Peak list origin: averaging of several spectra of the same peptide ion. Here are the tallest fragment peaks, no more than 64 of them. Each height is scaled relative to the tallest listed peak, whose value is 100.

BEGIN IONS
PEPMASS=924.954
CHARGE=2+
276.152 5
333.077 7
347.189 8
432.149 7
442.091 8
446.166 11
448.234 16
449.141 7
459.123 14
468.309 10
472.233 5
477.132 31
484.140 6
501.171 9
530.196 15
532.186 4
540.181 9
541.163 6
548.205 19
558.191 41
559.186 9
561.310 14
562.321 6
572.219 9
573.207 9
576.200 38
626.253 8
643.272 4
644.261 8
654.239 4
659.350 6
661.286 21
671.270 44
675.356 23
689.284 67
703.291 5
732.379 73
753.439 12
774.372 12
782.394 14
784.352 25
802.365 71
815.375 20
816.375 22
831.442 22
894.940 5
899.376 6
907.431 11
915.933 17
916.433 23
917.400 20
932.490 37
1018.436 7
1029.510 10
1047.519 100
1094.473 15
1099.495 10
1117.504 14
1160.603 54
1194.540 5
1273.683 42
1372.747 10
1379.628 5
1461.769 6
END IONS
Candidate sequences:
* GC(+57.02)DGSVLIDTVGNLTAEK - 99%
Cleavages seen: 12 of 17 | Order not shown by the fragments: G1-S5, E17-K18
Ions assigned:
mz,ion
276.152,y2
333.077,int. C(+57.02)DG
347.189,y3
448.234,y4
449.141,a5
459.123,b5-18
477.132,b5
548.205,a6
558.191,b6-18
559.186,b6-18 isotope
561.310,y5
562.321,y5 isotope
576.200,b6
661.286,a7
671.270,b7-18
675.356,y6
689.284,b7
732.379,y7
774.372,a8
784.352,b8-18
802.365,b8
831.442,y8
899.376,b9-18
915.933,prec-18^2+
916.433,prec-17^2+
917.400,b9
932.490,y9
1018.436,b10
1029.510,y10-18
1047.519,y10
1099.495,b11-18
1117.504,b11
1160.603,y11
1273.683,y12
1372.747,y13

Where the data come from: The sample analysed here came from Zea mays. Peptide fragmentation: CID.